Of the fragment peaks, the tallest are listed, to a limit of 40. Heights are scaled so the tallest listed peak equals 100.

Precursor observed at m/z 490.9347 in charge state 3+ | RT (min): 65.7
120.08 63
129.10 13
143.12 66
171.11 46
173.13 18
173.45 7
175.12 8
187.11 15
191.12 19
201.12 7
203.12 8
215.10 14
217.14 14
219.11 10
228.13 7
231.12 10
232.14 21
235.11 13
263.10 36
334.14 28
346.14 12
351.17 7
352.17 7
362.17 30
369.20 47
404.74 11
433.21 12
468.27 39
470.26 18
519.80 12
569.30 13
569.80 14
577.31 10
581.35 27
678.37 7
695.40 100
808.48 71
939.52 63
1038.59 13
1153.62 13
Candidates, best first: {"VAFDVMINLVHGR": "99%"}
Modifications: none
Elemental formula: C66H107N19O17S
Error: +0.7 ppm
Backbone bonds with an ion: 11 of 12
From protein: D-alanine--D-alanine ligase (ddl, A0AA86DY36)
Protein's organism: Sulfurospirillum multivorans
Stretches of unproven order: V1-A2
Annotation: 175.12 [y1], 232.14 [y2], 369.20 [y3], 468.27 [y4], 581.35 [y5], 695.40 [y6], 808.48 [y7], 404.74 [y7^2], 939.52 [y8], 470.26 [y8^2], 1038.59 [y9], 519.80 [y9^2], 1153.62 [y10], 577.31 [y10^2], 171.11 [b2], 433.21 [b4], 352.17 [y3-17], 678.37 [y6-17], 143.12 [a2], 187.11 [int DV-28], 191.12 [int AF-28], 203.12 [int VM-28], 215.10 [int DV], 219.11 [int AF], 228.13 [int IN], 231.12 [int VM], 235.11 [int FD-28], 263.10 [int FD], 334.14 [int AFD], 346.14 [int DVM], 362.17 [int FDV], 120.08 [immonium F]

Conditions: Species listed for the study: Sulfurospirillum multivorans and Sulfurospirillum cavolei NBRC 109482. Experimental condition: material: cells; extract: crude extract, short SDS gel cleanup. Proteolysis was carried out with trypsin. Precursors were fragmented using HCD; instrument: Orbitrap Fusion.